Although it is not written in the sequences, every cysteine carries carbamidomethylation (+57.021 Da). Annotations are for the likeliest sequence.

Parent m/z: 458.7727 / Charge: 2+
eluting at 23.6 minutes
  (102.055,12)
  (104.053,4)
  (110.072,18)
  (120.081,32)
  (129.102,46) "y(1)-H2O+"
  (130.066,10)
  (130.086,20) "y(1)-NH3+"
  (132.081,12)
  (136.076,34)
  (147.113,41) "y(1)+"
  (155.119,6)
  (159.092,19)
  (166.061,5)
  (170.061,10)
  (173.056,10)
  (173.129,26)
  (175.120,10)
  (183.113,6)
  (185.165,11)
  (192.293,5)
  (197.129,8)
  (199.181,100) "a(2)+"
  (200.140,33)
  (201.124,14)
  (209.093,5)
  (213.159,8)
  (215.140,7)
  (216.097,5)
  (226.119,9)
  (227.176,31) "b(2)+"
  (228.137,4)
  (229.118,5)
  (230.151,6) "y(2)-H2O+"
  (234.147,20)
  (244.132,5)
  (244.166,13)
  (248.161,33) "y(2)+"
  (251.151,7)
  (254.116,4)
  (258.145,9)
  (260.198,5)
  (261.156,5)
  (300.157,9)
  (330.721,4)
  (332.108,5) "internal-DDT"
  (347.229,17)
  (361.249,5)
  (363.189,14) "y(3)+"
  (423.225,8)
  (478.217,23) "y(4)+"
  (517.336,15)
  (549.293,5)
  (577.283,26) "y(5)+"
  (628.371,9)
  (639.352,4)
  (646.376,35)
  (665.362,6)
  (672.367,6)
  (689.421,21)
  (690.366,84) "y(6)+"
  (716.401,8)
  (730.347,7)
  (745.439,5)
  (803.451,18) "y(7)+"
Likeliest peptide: IIIVDDTK, 99%
PTMs: none
Formula: C41H73N9O14
Theoretical neutral mass: 915.5277 Da
Explained intensity: 44%
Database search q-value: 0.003
Residues the ladder does not order: none

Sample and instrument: Experimental condition: organism: Plasmodium falciparum; strain: NF54; extract: streptavidin pull-down of biotinylated proteins; method: nanoLC-MS/MS Orbitrap Exploris 480 DDA positive mode. enzyme=trypsin. Precursor fragmentation: HCD.